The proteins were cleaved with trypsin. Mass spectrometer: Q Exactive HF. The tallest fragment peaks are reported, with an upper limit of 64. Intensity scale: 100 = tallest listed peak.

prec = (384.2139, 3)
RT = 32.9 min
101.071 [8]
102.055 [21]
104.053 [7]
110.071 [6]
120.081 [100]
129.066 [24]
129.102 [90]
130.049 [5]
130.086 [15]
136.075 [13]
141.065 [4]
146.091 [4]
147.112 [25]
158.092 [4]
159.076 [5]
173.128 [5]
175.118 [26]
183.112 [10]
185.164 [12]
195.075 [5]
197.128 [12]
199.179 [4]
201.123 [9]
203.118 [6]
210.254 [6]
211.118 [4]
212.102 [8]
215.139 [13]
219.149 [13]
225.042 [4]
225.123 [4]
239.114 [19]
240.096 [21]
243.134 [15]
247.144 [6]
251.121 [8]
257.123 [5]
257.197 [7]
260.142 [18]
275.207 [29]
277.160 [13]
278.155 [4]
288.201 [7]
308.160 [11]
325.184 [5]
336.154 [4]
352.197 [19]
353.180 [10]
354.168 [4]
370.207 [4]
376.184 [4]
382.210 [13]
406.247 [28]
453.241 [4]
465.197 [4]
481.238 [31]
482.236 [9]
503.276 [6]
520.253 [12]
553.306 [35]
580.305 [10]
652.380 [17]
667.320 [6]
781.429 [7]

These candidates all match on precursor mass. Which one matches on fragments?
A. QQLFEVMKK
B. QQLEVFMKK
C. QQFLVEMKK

B fits best. Matched b and y ions stand at 6 for A, 8 for B and 4 for C.

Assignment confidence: secure
Fragment ions: 147.112 (y1), 275.207 (y2), 406.247 (y3), 277.160 (y4 2+), 652.380 (y5), 781.429 (y6), 257.123 (b2), 370.207 (b3), 129.102 (y1-H2O), 130.086 (y1-NH3), 257.197 (y2-H2O), 382.210 (y6-H2O 2+), 503.276 (y8-NH3 2+), 239.114 (b2-H2O), 240.096 (b2-NH3), 352.197 (b3-H2O), 353.180 (b3-NH3), 481.238 (b4-H2O), 580.305 (b5-H2O), 101.071 (a1), 215.139 (int(LE-CO)), 219.149 (int(VF-CO)), 225.123 (int(LE-H2O)), 243.134 (int(LE)), 247.144 (int(VF)), 260.142 (int(MK)), 376.184 (int(EVF)), 102.055 (immonium E), 104.053 (immonium M), 120.081 (immonium F)